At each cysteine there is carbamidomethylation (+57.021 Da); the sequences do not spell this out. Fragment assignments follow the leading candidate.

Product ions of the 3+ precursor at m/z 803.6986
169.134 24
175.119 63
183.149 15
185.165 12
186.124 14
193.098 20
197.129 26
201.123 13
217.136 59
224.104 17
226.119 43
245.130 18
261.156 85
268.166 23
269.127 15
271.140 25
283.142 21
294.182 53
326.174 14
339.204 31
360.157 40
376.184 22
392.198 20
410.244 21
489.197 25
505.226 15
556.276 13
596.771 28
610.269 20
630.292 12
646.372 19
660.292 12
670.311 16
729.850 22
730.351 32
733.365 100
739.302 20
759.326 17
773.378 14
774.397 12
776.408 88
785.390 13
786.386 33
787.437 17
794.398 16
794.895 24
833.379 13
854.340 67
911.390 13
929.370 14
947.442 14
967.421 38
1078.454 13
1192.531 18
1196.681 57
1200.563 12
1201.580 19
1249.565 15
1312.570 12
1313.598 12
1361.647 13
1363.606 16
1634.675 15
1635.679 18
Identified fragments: y2 +NK (261.16); y3 +M (392.20); y5 +SM (610.27); y6 +E (739.30); y7 +D (854.34); y8 +I (967.42); y10 +PQ (1192.53); y10++ (596.77); y11 +G (1249.57); y12 +N (1363.61); b3 +VGN (271.14); b6 +PFD (630.29); b7 +E (759.33); y4-H2O (505.23); y9-NH3 (1078.45); int(GNP) (269.13); int(GPQ) (283.14); int(PQI) (339.20); int(PFD) (360.16); int(PFDE) (489.20)
ID: VGNPFDESTVNGPQIDESMMNK
Certainty: confident
Molecular formula: C100H157N27O38S2 | Precursor mass error: +4.8 ppm | Bonds covered: 12 of 21 | Species: Bombyx mori | Measured neutral mass: 2408.074 Da | Order not fixed by the main ion series: V1-N3, P4-D6, S8-V10, P13-Q14, S18-M19, N21-K22

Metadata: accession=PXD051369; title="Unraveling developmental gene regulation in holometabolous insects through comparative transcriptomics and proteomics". The material is from Bombyx mori. Recorded for this sample: material: whole animal; time: pupa, day 3 post-pupation; stage: pupa. The proteins underwent trypsin digestion. Run on Orbitrap Exploris 480, fragmented with HCD.